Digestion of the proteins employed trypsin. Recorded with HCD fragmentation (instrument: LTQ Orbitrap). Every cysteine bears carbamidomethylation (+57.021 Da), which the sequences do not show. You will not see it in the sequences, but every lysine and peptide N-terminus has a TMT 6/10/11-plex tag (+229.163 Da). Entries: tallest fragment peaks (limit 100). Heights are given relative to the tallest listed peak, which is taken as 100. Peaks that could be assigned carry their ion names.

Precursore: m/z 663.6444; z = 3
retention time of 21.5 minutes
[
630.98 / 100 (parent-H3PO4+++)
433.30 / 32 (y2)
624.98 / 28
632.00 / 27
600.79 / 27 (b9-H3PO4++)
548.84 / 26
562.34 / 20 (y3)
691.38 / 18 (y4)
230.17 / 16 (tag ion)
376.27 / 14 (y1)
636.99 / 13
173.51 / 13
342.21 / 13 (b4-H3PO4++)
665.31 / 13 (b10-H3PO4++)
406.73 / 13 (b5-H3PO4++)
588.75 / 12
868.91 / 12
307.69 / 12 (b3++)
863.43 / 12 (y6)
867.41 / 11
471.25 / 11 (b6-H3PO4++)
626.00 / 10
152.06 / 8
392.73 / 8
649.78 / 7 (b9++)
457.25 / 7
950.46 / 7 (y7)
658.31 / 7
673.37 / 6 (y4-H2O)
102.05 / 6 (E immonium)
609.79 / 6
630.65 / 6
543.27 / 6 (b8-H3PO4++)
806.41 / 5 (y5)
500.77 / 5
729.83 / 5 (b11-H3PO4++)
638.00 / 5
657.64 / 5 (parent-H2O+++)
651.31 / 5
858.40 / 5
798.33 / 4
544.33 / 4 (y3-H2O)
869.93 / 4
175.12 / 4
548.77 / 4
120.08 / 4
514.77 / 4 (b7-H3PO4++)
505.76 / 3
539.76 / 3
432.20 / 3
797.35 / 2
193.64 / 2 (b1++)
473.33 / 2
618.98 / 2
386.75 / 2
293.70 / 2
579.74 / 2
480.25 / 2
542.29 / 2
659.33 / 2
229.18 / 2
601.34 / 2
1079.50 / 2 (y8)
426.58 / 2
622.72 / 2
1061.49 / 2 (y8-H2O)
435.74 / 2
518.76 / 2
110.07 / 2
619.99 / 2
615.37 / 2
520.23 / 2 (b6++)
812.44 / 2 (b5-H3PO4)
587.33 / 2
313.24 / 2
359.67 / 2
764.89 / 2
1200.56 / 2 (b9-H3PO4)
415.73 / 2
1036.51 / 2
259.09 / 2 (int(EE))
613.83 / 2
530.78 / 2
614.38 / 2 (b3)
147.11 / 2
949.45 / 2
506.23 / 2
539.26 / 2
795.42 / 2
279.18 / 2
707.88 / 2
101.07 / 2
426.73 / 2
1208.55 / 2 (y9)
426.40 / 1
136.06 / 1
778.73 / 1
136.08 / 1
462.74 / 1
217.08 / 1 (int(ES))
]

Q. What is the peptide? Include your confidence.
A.
1. RVES(+79.97)EESGDEEGK	confident

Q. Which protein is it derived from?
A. Protein phosphatase 1 regulatory subunit 7 (PPP1R7, Q15435), residues 21 to 33.